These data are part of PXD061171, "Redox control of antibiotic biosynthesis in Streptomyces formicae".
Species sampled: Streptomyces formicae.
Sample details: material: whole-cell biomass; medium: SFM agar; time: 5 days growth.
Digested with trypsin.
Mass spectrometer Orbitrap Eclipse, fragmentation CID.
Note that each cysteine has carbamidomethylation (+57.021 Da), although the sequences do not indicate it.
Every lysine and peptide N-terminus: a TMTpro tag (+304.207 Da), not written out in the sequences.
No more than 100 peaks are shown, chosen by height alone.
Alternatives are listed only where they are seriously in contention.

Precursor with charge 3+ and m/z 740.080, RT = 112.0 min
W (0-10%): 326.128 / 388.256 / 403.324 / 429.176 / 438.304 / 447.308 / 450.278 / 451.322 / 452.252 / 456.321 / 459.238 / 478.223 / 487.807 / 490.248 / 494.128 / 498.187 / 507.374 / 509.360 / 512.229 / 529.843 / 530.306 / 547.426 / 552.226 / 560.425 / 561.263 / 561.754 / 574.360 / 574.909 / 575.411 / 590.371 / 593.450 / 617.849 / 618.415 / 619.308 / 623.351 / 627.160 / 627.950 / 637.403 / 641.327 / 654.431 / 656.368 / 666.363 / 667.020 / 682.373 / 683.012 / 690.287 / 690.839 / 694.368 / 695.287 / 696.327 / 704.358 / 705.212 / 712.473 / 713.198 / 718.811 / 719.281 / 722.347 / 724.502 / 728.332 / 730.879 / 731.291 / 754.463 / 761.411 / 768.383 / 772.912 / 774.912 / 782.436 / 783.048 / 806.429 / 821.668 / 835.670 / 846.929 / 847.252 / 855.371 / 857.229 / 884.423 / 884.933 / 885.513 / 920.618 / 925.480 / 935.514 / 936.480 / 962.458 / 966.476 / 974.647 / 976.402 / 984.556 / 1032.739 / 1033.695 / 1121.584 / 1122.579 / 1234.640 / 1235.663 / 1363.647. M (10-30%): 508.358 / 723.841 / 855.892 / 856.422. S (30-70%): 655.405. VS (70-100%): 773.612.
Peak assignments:
- y1+, 451.322
- y2+, 508.358
- y3+, 655.405
- y4+, 754.463
- y6+, 984.556
- b5+, 806.429
- b6+, 935.514
- b7+, 1121.584
- b8+, 1234.640
- y3-H2O+, 637.403
- y2+ isotope, 509.360
- b7+ isotope, 1122.579
- b8+ isotope, 1235.663
Best match: TTEVAEWLETVFGK
Chance of being right: 0.90
Close rivals: n/a
Intensity explained: 25%
Protein's organism: Streptomyces formicae
Measured neutral mass: 2217.218 Da
Order not shown by the fragments: T1-A5, E9-T10